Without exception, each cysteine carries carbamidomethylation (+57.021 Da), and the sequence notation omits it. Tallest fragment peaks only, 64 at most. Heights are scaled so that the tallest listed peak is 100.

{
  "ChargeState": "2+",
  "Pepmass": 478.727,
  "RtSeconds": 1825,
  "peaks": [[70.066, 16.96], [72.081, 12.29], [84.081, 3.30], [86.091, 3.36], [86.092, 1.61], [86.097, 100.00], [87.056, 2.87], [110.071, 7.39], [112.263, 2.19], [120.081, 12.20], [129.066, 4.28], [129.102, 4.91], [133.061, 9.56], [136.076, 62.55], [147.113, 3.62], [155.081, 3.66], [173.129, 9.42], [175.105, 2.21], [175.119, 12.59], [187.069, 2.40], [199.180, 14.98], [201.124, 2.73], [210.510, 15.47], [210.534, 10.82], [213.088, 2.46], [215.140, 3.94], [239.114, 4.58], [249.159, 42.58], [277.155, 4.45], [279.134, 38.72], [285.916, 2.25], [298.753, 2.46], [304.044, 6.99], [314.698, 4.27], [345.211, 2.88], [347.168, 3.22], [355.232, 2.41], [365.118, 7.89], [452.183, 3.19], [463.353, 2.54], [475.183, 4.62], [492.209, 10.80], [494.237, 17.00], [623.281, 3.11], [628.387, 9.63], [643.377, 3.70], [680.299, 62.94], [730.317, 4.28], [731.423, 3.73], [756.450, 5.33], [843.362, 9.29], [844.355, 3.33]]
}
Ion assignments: y1 175.12, y3 347.17, y4 494.24, y5 623.28, y6 680.30, y7 843.36, b2 277.16, a2 249.16, L/I immonium 86.10, F immonium 120.08, Y immonium 136.08
Likeliest peptide: LYGEFGDR 99%
Modifications: none
Calculated monoisotopic mass: 955.4399 Da
Explained intensity: 56%
Cleavages seen: 6 of 7
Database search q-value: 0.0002
Taxon: Toxoplasma gondii
Precursor neutral mass: 955.439 Da
Stretches of unproven order: G6-D7

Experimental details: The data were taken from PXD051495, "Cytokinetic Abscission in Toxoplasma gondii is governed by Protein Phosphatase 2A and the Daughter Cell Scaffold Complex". Sample: Toxoplasma gondii. Proteins were cut into peptides with trypsin. Measurements were performed with Q Exactive HF as the instrument.